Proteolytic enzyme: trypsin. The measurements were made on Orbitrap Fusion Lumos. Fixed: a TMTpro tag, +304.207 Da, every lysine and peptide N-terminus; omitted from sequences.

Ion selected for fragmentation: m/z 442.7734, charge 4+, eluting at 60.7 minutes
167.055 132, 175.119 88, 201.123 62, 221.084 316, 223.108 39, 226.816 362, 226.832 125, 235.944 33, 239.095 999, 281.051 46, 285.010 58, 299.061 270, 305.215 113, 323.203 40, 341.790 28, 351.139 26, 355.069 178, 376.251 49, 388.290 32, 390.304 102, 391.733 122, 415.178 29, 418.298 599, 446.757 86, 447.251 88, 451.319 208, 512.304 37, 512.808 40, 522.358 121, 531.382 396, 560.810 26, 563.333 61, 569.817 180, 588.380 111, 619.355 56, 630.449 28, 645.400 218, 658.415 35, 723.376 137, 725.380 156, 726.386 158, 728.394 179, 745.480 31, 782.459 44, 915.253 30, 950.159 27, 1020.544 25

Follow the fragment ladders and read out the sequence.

The precursor sits at m/z 442.7734 with charge 4+, so the neutral mass is 1767.064 Da.

y ladder, starting at 19.018 for water plus a proton, read from the C-terminus:
y1 451.319: +432.301 = K(+304.21)
y2 588.380: +137.061 = H
y3 645.400: +57.020 = G
y4 782.459: +137.059 = H
Taking the last y ion from MH+ leaves 985.61 = a gap of unknown composition

b ladder from the N-terminus, baseline proton = 1.007:
b1 418.298: +417.291 = L/I with the terminal +304.21
b2 531.382: +113.084 = L/I
b3 630.449: +99.067 = V
b4 745.480: +115.031 = D

Across the two ladders, b 745.480 to the complement of y 782.459: 241.14 = possibly L/I + Q (order not shown)

These singly charged ions give only part of the sequence: LLVD<gap 241.14>HGHK. Each L may be isoleucine.

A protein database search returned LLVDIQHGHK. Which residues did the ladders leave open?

241.14 Da is IQ, whose residues add up to 241.143.
Total: 1767.065 Da calculated, 1767.064 Da from the precursor.

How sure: high
Explained peaks:
  305.215 whole tag
  323.203 y3++
  390.304 a1+
  391.733 y4++
  418.298 b1+
  447.251 y5-NH3++
  451.319 y1+
  512.304 y6++
  512.808 y6++ 13C
  531.382 b2+
  560.810 y7-H2O++
  569.817 y7++
  588.380 y2+
  619.355 y8++
  630.449 b3+
  645.400 y3+
  745.480 b4+
  782.459 y4+